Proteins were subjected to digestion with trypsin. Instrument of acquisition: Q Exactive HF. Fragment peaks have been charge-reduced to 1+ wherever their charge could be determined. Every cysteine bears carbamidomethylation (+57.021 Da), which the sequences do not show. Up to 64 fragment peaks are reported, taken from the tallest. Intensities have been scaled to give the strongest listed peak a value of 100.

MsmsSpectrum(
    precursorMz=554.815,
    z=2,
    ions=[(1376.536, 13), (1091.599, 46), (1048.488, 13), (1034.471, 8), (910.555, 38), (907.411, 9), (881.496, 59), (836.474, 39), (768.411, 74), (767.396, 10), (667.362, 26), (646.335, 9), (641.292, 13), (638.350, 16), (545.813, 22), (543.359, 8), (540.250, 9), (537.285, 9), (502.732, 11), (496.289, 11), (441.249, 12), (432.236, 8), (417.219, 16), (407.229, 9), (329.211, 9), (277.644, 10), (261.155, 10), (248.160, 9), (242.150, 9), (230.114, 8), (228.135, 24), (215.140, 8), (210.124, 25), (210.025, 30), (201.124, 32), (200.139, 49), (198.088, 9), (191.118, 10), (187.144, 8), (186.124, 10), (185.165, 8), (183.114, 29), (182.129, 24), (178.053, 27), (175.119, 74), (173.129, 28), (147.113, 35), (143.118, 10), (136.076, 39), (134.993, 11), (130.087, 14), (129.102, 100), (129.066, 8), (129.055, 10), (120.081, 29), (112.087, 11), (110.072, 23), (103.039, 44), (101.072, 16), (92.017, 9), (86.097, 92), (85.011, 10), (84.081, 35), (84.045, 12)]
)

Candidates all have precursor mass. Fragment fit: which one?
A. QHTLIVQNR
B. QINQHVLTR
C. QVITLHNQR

QVITLHNQR, candidate C.

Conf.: 0.99
Annotation: L/I immonium (86.097); y1 (175.119); y6 (768.411); y7 (881.496); a2 (200.139); y5 (667.362); b2-H2O (210.124); b2 (228.135); H immonium (110.072); precursor-H2O^2+ (545.813); y3 (417.219); a1 (101.072); y7^2+ (441.249); Q-NH3 immonium (84.045); R-NH3 immonium (112.087); y4^2+ (277.644)